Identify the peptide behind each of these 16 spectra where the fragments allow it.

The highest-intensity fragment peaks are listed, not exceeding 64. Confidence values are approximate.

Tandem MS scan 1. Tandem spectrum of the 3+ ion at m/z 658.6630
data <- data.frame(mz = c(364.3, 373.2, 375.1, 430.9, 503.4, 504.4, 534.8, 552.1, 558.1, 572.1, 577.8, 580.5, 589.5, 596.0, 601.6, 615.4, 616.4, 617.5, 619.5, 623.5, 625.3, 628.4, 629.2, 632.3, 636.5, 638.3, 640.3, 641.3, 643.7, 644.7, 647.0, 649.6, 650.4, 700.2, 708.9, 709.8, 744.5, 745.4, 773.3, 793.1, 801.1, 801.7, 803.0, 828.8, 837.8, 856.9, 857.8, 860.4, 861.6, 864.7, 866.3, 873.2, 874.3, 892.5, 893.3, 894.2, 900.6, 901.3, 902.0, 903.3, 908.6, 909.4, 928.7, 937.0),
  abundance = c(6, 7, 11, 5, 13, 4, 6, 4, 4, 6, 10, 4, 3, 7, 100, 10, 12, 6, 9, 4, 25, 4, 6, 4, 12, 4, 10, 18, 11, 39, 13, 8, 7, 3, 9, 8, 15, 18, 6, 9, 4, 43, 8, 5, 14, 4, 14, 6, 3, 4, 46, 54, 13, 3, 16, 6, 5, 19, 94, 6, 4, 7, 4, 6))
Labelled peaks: y3+ +AER (375.1); y4+ +K (503.4); y5+ +L (616.4); y6+ +E (745.4); y7+ +D (860.4); y10++ +KIE(cam) (644.7); y11++ +E (708.9); y12++ +A (744.5); y13++ +N (801.7); y14++ +E (866.3); y14+++ (577.8); y15++ +A (901.3); y15+++ (601.6); y16++ +A (937.0); y16+++ (625.3); b4+ (373.2); b11++ (615.4); y4+ 13C (504.4); y5+ 13C (617.5); y7+ 13C (861.6)
Top candidate: TAAENAEKIE(cam)DELKAER
Conf.: 55%
Lower-ranked matches: TAAENAEK(cam)IEDELKAER, 15%; something unlisted, 30%
Observed mass: 1972.967 Da

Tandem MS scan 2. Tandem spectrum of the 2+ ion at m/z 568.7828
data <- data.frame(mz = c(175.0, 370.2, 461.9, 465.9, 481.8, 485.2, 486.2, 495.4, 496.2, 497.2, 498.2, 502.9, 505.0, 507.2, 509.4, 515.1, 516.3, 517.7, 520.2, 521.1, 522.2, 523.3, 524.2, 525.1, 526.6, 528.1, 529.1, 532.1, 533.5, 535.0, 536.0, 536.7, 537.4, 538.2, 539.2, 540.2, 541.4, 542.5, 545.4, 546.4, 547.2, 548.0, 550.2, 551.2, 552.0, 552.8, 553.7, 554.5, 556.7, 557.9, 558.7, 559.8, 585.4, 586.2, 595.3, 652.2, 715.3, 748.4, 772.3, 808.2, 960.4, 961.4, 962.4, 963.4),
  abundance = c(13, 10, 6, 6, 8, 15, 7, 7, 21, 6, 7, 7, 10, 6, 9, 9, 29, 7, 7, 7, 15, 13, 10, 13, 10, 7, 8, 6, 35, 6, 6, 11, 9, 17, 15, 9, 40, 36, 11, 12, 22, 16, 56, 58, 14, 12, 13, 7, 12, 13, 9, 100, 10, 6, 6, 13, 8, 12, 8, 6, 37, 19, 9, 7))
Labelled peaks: y1+ +R (175.0); y3+ +FY (485.2); y5+ +TE (715.3); y7++ +H(cam)R (533.5); b5+ (652.2); parent-H2O++ (559.8)
Top candidate: AH(cam)RTEFYR
Conf.: 25%
Lower-ranked matches: something unlisted, 75%
Observed mass: 1135.551 Da

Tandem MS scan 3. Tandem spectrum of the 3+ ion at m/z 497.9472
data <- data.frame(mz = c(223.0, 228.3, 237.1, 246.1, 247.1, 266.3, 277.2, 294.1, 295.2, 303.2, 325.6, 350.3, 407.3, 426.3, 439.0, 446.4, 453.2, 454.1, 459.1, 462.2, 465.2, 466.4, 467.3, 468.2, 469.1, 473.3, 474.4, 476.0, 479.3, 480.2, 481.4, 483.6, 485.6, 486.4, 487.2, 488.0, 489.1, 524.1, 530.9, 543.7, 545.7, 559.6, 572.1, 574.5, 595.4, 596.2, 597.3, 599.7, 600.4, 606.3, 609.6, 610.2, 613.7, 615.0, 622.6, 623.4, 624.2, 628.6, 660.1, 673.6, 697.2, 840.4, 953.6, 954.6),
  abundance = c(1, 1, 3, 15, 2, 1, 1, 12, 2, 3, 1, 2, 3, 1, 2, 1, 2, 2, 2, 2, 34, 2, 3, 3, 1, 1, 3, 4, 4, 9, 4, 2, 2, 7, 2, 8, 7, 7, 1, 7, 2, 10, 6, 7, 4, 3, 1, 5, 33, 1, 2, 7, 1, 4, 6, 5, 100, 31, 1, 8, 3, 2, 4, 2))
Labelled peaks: y2+ +VK (246.1); y12++ (697.2); b2+ +VH(cam) (294.1); b3+ +L (407.3); b7++ (439.0); b8++ +A (474.4); b9++ +V (524.1); b10++ +A (559.6); b11++ +E (624.2); b12++ +V (673.6); y12+++ or b8-H2O++ (465.2)
Top candidate: VH(cam)LSRPEAVAEVK
Conf.: 55%
Lower-ranked matches: (cam)-VHLSRPEAVAEVK, 20%; something unlisted, 25%
Observed mass: 1490.820 Da

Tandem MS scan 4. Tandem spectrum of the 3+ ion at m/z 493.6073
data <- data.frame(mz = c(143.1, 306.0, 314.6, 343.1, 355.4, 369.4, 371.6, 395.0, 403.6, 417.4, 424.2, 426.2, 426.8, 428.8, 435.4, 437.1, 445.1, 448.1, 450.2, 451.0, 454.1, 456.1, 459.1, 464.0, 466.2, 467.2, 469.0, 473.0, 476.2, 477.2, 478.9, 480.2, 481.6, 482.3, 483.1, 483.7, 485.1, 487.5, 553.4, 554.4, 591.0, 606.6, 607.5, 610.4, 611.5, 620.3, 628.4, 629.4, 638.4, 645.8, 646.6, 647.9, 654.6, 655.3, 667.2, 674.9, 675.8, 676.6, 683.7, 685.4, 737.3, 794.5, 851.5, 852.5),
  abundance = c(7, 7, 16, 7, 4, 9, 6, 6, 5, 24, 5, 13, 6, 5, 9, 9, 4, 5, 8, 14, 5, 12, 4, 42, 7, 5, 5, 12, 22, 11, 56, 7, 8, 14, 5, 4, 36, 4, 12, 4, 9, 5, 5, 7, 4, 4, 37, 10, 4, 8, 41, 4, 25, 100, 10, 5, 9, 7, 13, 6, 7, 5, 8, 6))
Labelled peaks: y5+ (628.4); y5++ (314.6); y8++ +PSN (464.0); y10++ +RE (606.6); y11++ +P (655.3); y11+++ (437.1); b3+ +(cam)-LPR (424.2); b4+ +E (553.4); b6+ +PS (737.3); b6++ (369.4); b7+ +N (851.5); b7++ (426.2); b11++ (667.2); b7-H2O++ (417.4); a1+ (143.1); b4+ 13C (554.4); y5+ 13C (629.4)
Top candidate: (cam)-LPREPSNPDRLK
Conf.: 60%
Lower-ranked matches: something unlisted, 40%
Observed mass: 1477.800 Da

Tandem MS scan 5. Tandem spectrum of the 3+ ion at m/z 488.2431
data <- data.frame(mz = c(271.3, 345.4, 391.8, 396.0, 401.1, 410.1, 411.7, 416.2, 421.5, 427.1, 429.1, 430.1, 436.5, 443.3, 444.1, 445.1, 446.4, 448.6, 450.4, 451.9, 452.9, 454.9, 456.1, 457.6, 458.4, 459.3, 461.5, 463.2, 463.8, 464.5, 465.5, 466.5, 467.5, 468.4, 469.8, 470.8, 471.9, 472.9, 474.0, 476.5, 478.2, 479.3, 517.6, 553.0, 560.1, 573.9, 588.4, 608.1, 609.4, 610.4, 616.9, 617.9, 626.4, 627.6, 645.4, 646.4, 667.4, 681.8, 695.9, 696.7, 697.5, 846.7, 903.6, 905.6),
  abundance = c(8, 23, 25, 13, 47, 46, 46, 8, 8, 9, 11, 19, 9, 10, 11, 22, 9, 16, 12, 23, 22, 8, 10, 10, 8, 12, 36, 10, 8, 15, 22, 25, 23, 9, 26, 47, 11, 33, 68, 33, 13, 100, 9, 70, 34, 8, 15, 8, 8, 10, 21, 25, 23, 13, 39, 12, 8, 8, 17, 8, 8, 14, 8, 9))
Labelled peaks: y3+ +GLR (345.4); y7+ (645.4); y8++ +H (391.8); y11++ +HNA (553.0); y12++ +K (616.9); y12+++ (411.7); y13++ +E (681.8); b5+ (610.4); b7++ +AH (410.1); b9++ +GA (474.0); b11++ +GN(deam) (560.1); y6+ or b12++ (588.4); y7+ 13C (646.4)
Top candidate: TEKHNAHGAGN(deam)GLR
Conf.: 90%
Elemental formula: C59H95N23O21 | Calculated mass: 1461.7073 Da | Backbone bonds with an ion: 8 of 13 | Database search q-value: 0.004 | Protein's organism: Mus musculus | Observed mass: 1461.707 Da

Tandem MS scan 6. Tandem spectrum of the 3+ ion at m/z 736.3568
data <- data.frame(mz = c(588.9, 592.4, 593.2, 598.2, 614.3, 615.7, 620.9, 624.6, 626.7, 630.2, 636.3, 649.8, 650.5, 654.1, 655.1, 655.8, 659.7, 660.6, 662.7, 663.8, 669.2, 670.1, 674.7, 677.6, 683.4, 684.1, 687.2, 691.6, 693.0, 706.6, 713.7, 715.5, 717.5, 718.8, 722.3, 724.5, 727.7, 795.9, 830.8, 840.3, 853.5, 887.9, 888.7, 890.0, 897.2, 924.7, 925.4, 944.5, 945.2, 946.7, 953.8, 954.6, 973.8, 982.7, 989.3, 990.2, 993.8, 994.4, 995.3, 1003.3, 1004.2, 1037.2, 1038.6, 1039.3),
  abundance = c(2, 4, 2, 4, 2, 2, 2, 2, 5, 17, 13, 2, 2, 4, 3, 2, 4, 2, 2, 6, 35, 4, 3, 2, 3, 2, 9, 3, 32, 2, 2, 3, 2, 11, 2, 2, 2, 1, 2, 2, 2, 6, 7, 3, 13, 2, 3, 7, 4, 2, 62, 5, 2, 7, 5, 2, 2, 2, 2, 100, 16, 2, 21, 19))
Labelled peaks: b11++ (588.9); b16++ (853.5); b17++ +S (897.2); b18++ +L (953.8); b19++ +V (1003.3); b19+++ (669.2); b20++ +A (1038.6); b20+++ (693.0); b5-NH3+ or b18-H2O+++ (630.2); b18+++ or y19-NH3+++ (636.3)
Top candidate: (cam)-LNPHKDNDGGAGDLEDSLVAL
Conf.: 20%
Lower-ranked matches: LNPH(cam)KDNDGGAGDLEDSLVAL, 10%; something unlisted, 70%
Observed mass: 2206.049 Da

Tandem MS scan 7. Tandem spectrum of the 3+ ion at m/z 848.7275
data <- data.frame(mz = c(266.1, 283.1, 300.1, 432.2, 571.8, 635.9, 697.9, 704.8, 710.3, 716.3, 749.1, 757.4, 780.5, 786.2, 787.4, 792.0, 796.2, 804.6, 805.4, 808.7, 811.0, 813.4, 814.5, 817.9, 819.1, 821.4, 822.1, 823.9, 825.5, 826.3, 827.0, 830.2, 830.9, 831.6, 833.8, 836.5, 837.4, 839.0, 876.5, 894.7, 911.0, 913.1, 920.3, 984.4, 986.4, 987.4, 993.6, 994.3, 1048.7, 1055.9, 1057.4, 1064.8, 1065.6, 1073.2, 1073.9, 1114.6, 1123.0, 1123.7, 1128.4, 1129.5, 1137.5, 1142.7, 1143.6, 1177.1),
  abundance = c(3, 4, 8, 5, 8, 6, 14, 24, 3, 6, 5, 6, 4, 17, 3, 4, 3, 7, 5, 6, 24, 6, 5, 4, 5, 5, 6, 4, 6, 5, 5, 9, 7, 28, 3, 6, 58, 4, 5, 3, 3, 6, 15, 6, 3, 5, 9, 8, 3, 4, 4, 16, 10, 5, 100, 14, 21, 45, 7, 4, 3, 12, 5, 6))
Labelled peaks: y3+ +KER (432.2); y6+ +PVE (757.4); y9+ +PC(pam)N (1142.7); y10++ +K (635.9); y11++ +H (704.8); y15++ (920.3); y16++ +F (993.6); y17++ +C(cam) (1073.9); y18++ +V (1123.0); y20+++ +GQ (811.0); b3+ +NGQ (300.1); b10+ (1137.5); b14++ (837.4); b3-NH3+ (283.1); y17-H2O++ or y17-NH3++ (1064.8); y9+ 13C (1143.6)
Top candidate: NGQVC(cam)FSTQDHKPC(pam)NPVEKER
Conf.: 70%
Lower-ranked matches: something unlisted, 30%
Observed mass: 2543.161 Da

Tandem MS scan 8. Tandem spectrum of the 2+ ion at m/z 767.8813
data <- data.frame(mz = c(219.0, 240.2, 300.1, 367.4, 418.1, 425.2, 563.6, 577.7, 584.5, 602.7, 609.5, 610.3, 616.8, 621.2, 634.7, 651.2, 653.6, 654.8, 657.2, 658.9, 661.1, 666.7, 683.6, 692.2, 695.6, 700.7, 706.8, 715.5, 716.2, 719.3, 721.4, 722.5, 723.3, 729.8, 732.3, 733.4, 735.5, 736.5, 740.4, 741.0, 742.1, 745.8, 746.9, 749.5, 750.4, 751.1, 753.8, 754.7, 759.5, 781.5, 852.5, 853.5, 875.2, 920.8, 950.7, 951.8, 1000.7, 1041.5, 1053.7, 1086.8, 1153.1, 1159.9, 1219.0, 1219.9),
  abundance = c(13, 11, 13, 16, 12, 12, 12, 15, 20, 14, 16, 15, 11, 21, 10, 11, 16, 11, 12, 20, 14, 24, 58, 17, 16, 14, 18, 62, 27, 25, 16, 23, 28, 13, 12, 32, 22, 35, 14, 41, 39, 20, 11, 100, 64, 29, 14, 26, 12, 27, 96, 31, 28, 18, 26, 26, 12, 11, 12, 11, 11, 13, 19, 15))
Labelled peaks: y4+ (563.6); y5+ +A (634.7); y6+ +F (781.5); y7+ +A (852.5); y8+ +V (951.8); y11+ +PVA (1219.0); b6+ (584.5); b7+ +V (683.6); b8+ +A (754.7); b8-H2O+ (736.5); y7+ 13C (853.5); y11+ 13C (1219.9)
Top candidate: SNDPVAVAFADM(cam)LK
Conf.: 30%
Lower-ranked matches: SNDPVAVAFAD(cam)MLK, 5%; something unlisted, 65%
Observed mass: 1533.748 Da

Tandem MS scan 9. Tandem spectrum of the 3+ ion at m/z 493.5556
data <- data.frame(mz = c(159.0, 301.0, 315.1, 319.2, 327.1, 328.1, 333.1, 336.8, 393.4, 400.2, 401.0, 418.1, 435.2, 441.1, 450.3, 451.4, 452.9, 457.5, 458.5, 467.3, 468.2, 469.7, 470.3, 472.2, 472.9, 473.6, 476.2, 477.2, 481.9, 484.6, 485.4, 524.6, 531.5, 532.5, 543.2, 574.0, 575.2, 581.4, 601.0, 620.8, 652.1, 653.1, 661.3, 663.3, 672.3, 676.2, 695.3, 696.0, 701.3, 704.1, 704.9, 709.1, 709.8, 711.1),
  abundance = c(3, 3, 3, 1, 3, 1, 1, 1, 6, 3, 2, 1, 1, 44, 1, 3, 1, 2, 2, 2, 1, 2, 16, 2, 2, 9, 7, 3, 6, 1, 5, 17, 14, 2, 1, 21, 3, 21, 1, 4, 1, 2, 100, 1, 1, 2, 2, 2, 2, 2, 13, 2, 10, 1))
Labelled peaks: y6++ (393.4); y8++ +FD (524.6); y9++ +V (574.0); y10++ +C(pam) (661.3); y10+++ (441.1); y11+++ +S (470.3); b2+ +AS (159.0); b3-H2O+ (315.1)
Top candidate: ASC(pam)VFDIEAC(cam)HR
Conf.: 90%
Elemental formula: C61H95N19O20S2 | Calculated mass: 1477.6442 Da | Backbone bonds with an ion: 5 of 11 | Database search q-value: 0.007 | Protein's organism: Mus musculus | Observed mass: 1477.645 Da

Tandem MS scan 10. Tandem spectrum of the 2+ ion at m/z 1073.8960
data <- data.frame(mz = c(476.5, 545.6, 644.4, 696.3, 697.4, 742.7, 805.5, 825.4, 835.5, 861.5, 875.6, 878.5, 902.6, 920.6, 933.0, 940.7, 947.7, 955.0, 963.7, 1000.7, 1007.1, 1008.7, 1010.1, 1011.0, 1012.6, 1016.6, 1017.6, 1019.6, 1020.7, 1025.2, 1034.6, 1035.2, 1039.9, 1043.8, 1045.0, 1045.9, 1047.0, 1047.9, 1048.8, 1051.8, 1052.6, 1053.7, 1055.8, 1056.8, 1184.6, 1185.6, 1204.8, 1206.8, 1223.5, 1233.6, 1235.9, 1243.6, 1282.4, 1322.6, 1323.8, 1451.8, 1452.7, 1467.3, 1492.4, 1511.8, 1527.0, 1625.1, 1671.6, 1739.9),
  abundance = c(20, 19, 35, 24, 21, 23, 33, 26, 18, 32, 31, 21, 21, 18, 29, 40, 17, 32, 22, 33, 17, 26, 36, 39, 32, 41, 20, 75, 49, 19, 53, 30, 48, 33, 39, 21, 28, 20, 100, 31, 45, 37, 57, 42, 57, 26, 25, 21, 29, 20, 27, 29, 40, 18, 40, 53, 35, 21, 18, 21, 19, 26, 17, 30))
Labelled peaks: y6+ (696.3); y7+ +E (825.4); y8+ +D (940.7); y10+ +DE (1184.6); y15+ (1671.6); b4+ (476.5); b9+ (963.7); b12+ +DED (1322.6); b13+ +E (1451.8); b5-H2O+ (545.6); b6-H2O+ (644.4); y10+ 13C (1185.6); b13+ 13C (1452.7)
Top candidate: (cam)-YAALSVDGEDEDEGDDC(cam)TE
Conf.: 30%
Lower-ranked matches: something unlisted, 70%
Observed mass: 2145.777 Da

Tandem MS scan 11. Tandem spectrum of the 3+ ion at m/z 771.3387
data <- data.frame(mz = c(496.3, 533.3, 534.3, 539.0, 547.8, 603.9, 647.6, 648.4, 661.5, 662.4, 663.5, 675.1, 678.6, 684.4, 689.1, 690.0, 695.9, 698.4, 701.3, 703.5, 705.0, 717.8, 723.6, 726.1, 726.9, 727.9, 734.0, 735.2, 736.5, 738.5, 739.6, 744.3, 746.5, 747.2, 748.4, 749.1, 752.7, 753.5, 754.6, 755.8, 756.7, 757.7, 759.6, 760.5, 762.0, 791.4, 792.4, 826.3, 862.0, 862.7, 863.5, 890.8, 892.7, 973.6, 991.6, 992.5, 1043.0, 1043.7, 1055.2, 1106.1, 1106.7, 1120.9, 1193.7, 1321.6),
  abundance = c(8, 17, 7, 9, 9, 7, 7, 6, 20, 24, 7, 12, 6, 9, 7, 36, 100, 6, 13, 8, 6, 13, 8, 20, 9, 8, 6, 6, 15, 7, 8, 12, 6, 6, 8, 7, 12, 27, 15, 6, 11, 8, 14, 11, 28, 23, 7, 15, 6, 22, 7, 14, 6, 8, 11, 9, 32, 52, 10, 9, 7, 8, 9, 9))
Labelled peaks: none
Top candidate: no peptide assigned
Observed mass: 2310.994 Da

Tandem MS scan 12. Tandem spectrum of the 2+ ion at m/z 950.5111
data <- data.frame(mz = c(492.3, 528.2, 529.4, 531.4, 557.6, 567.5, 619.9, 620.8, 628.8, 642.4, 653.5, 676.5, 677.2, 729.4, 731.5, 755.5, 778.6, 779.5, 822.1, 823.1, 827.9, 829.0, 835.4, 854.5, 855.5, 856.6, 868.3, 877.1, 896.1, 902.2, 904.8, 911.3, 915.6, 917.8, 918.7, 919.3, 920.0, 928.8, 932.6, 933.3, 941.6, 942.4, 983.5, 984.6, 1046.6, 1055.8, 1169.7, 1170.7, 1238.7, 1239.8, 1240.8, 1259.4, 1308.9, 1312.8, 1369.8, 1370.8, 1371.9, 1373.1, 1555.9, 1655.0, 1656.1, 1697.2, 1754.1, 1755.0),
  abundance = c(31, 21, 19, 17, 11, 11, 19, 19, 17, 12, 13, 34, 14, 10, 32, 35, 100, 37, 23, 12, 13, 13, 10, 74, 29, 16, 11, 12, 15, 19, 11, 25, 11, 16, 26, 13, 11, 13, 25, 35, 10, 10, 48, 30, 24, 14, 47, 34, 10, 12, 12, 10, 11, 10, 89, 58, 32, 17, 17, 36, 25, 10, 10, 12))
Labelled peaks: y4+ (531.4); y6+ +SL (731.5); y9+ +EAD (1046.6); y12+ +ILV (1371.9); y14++ +RD (822.1); b5+ (642.4); b6+ +L (755.5); b7+ +V (854.5); b8+ +E (983.5); b8++ (492.3); b10+ +AD (1169.7); b11++ +S (628.8); b12+ +L (1369.8); b13+ +W (1555.9); b13++ (778.6); b14+ +V (1655.0); b14++ (827.9); y15-NH3+ (1755.0); b11-H2O+ (1238.7); b15+ or y15-H2O+ (1754.1); parent-H2O++ (941.6); b7+ 13C (855.5); b8+ 13C (984.6); b10+ 13C (1170.7); b12+ 13C (1370.8); b14+ 13C (1656.1)
Top candidate: (cam)-AERDILVEADSLWVVK
Conf.: 55%
Lower-ranked matches: AE(cam)RDILVEADSLWVVK, 15%; something unlisted, 30%
Observed mass: 1899.008 Da

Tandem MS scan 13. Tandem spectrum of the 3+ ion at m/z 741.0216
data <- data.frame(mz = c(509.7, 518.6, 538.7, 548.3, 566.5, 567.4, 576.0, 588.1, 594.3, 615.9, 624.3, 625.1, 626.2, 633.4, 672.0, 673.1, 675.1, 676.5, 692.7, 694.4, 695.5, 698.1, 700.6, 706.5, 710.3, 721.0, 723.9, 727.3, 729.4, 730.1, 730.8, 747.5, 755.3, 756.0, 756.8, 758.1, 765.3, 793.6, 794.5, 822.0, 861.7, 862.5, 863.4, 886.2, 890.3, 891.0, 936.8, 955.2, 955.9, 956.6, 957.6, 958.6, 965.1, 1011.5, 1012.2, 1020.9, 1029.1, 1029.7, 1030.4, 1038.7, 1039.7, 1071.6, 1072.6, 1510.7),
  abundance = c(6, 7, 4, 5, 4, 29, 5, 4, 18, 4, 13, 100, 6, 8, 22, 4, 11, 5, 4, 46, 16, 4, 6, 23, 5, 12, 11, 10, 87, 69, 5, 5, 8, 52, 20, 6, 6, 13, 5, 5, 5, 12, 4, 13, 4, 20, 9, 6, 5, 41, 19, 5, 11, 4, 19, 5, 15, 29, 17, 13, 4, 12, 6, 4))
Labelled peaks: none
Top candidate: not identified
Observed mass: 2220.043 Da

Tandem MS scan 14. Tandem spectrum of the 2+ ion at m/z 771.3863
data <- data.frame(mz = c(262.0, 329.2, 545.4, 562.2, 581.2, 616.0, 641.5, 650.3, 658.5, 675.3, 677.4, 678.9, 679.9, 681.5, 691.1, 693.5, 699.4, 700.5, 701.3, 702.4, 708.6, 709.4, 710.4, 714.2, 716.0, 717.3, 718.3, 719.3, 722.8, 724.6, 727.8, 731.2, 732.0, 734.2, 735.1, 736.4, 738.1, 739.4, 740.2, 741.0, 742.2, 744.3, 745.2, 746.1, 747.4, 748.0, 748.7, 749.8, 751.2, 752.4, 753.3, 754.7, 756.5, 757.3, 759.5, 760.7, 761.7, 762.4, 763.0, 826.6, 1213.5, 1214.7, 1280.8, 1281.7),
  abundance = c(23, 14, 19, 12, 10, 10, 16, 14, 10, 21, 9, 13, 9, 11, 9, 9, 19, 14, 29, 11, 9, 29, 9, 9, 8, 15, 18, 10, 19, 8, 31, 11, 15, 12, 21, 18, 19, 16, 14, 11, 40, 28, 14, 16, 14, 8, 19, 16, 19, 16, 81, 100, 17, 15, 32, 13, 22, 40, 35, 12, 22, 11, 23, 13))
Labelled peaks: none
Top candidate: no peptide assigned
Observed mass: 1540.758 Da

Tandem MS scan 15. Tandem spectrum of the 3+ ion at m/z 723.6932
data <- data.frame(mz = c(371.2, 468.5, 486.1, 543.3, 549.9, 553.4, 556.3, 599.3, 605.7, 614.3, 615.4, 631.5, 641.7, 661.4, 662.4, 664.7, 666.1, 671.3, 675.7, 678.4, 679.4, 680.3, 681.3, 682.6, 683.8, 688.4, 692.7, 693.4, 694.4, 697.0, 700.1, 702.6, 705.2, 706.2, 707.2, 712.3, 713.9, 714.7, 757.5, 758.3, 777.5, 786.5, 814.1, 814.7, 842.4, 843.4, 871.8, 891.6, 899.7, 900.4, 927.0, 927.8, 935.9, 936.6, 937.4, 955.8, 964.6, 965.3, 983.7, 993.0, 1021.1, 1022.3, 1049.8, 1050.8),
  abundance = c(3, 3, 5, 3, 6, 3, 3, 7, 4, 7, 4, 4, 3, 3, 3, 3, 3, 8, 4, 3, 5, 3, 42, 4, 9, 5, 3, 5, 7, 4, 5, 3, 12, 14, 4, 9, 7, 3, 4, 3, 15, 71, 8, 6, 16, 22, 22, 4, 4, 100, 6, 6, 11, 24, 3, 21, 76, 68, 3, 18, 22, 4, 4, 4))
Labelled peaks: none
Top candidate: none found
Observed mass: 2168.058 Da

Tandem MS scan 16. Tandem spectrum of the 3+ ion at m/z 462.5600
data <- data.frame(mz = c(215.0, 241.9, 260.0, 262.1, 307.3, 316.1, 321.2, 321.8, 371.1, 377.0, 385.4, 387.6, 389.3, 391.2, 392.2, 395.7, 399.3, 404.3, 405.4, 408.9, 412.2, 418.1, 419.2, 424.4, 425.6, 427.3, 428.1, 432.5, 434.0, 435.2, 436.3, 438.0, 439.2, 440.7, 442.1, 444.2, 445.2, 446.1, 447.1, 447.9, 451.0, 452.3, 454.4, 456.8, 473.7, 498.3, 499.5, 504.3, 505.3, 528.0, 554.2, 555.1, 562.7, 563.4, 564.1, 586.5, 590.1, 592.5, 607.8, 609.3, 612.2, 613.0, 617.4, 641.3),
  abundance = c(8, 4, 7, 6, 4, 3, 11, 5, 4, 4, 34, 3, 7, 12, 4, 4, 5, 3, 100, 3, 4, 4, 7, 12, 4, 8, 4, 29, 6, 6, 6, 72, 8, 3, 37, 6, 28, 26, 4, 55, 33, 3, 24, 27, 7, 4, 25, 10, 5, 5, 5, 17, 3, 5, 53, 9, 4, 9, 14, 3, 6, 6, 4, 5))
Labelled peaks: y3+ +ESR (391.2); y4+ +L (504.3); y5+ +H (641.3); y5++ (321.2); y6++ +K (385.4); y8++ +LD (499.5); y9++ +E (564.1); y10+++ +S (405.4); b5+ (617.4); b7++ +KH (442.1); parent-H2O+++ (456.8); y3+ 13C (392.2)
Top candidate: (cam)-DSELDKHLESR
Conf.: 40%
Lower-ranked matches: D(cam)SELDKHLESR, 30%; something unlisted, 30%
Observed mass: 1384.658 Da

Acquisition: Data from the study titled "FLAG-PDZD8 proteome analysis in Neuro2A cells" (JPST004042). Source organism: Mus musculus. For digestion, trypsin was used. Measured on LTQ Orbitrap. MS2 resolution: low (0.5 m/z tolerance).